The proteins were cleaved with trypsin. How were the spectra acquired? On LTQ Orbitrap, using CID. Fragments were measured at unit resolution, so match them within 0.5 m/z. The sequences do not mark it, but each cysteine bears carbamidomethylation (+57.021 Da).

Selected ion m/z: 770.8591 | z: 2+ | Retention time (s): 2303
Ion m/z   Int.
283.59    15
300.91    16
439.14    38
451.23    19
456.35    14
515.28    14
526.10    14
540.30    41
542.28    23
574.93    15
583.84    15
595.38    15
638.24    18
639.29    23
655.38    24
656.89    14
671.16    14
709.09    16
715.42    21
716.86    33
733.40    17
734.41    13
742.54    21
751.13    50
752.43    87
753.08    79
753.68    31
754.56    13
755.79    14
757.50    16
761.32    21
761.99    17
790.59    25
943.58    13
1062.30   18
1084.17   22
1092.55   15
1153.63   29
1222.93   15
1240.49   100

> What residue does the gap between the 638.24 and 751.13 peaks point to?
The peaks are 112.89 apart, matching leucine or isoleucine (L/I) with residue mass 113.08.

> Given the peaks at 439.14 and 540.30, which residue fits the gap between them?
The difference is 101.16, which corresponds to threonine (T), residue mass 101.05.

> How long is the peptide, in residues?
Its length is 12 residues.

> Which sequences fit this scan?
NWSSYLSYTYTR
Estimated probability: 0.99

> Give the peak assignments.
- 300.91: b2
- 439.14: y3
- 540.30: y4
- 638.24: b5
- 733.40: b6-H2O
- 751.13: b6
- 761.99: precursor-H2O++
- 1153.63: y9
- 1240.49: y10

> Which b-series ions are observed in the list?
b2, b5 and b6.

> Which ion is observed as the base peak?
m/z 1240.49 corresponds to y10, i.e. the last 10 residues (SSYLSYTYTR), charge 1+.